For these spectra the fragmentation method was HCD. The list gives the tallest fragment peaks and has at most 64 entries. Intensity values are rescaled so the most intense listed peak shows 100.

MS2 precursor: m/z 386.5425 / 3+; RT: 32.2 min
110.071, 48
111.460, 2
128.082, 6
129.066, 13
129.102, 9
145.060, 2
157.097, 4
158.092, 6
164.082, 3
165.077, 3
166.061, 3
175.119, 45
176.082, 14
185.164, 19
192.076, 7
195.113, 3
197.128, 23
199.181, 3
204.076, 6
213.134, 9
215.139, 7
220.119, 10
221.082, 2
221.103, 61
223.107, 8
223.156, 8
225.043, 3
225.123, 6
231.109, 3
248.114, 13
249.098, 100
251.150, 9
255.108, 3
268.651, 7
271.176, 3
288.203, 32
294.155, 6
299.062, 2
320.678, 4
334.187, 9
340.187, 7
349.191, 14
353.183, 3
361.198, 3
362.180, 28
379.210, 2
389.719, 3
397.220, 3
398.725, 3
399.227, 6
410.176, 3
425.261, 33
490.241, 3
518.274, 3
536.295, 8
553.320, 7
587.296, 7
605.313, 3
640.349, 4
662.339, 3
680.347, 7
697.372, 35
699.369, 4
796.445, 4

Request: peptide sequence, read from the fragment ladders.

The precursor sits at m/z 386.5425 with charge 3+, so the neutral mass is 1156.606 Da.

Starting from water plus a proton (19.018), the y series reads from the C-terminus:
y1 175.119: +156.101 = R
y2 288.203: +113.084 = L/I
y3 425.261: +137.058 = H
y4 553.320: +128.059 = Q
y5 640.349: +87.029 = S
y6 697.372: +57.023 = G
y7 796.445: +99.073 = V
How far from the last y ion to MH+? 361.17 = an unassigned stretch

With a proton (1.007) as the starting point, the b ladder from the N-terminus reads:
b2 249.098: +248.091 = possibly M(+15.99) + T (order not shown)
b3 362.180: +113.082 = L/I
b? 518.274: +156.094 = possibly R, or G + V (order not shown)
b? 605.313: +87.039 = S

These singly charged ions give only part of the sequence: (248.091 Da)LVGSQHLR. L is written for L/I.

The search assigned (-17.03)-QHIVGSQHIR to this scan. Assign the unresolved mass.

248.091 = (-17.03)-QH (calculated 248.091)
Peptide mass: 1156.610 Da (calculated).

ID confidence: 0.99
Peak identities: immonium H = 110.071; int. VG-CO = 129.102; int. GS = 145.060; int. VG = 157.097; y(1)-NH3 = 158.092; y(1) = 175.119; y(3)^2 = 213.134; a(2) = 221.103; int. HI-CO = 223.156; b(2) = 249.098; int. HI = 251.150; y(4)-NH3^2 = 268.651; y(2)-NH3 = 271.176; y(2) = 288.203; b(6)-H2O^2 = 294.155; y(5)^2 = 320.678; a(3) = 334.187; y(6)-H2O^2 = 340.187; y(6)^2 = 349.191; b(3) = 362.180; int. QHI = 379.210; y(7)-H2O^2 = 389.719; y(7)^2 = 398.725; int. GSQH = 410.176; y(3) = 425.261; b(5) = 518.274; y(4)-NH3 = 536.295; y(4) = 553.320; b(6)-H2O = 587.296; b(6) = 605.313; y(5) = 640.349; y(6)-NH3 = 680.347; y(6) = 697.372; y(7) = 796.445